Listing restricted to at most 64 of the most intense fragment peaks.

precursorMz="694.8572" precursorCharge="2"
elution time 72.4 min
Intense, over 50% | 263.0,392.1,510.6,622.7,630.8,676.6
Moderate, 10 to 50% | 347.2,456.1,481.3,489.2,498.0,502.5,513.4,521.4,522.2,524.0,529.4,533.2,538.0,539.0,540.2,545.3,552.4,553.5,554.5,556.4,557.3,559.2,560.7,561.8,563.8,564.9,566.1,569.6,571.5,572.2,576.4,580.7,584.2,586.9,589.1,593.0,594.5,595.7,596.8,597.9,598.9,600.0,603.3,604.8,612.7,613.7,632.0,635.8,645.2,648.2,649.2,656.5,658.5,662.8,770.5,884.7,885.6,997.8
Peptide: M(+15.99)DEINNPVLTVK
Confidence: 80%
Measured neutral mass: 1387.700 Da
Identified fragments: 263.0 is b2 | 347.2 is y3 | 392.1 is b3 | 656.5 is y6 | 770.5 is y7 | 884.7 is y8 | 885.6 is y8+i | 997.8 is y9

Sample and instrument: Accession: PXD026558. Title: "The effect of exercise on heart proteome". The sample derives from Mus musculus. Experimental condition: strain: C57BL/6J; material: heart left ventricle. Protein cleavage by trypsin. Spectra were acquired by HCD fragmentation; the instrument was Orbitrap Fusion. The fragment scans are low resolution (about ±0.5 m/z).